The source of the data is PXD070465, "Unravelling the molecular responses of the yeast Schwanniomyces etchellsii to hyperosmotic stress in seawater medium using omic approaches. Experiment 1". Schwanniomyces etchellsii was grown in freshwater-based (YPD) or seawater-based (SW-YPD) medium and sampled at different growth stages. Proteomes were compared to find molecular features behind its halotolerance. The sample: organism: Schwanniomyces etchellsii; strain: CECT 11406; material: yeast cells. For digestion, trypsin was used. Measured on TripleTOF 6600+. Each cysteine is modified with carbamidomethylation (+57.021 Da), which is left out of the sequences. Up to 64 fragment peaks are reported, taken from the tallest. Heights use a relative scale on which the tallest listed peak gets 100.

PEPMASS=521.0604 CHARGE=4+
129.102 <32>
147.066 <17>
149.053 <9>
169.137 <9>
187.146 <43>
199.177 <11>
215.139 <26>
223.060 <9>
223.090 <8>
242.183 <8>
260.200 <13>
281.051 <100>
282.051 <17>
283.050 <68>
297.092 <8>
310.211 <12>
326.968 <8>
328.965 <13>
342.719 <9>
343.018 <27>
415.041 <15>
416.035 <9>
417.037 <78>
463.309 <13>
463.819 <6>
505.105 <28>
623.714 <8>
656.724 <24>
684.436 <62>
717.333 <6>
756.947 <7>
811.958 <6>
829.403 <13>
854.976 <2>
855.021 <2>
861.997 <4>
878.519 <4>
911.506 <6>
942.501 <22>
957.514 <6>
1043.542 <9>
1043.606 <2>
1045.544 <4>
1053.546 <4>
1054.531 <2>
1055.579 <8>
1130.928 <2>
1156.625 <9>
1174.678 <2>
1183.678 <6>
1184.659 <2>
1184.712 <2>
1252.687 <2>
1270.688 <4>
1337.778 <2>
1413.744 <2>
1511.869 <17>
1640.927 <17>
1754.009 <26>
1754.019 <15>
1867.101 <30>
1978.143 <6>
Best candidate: LTLLESIRDDLKPVVEIK
Posterior probability: 0.90
Modified residues: none
Monoisotopic mass: 2080.2144 Da
Backbone bonds with an ion: 8 of 17
Measured neutral mass: 2080.212 Da
Stretches of unproven order: S6-D10, L11-K12, P13-E16, I17-K18
Fragment ions:
- 260.20: y2
- 684.44: y6
- 342.72: y6(2+)
- 463.31: y8(2+)
- 1511.87: y13
- 1640.93: y14
- 1754.01: y15
- 1867.10: y16
- 656.72: y17(3+)
- 215.14: b2
- 1156.63: b10
- 129.10: y1-H2O
- 811.96: y14-H2O(2+)
- 310.21: b3-H2O
- 1252.69: b11-NH3
- 187.15: a2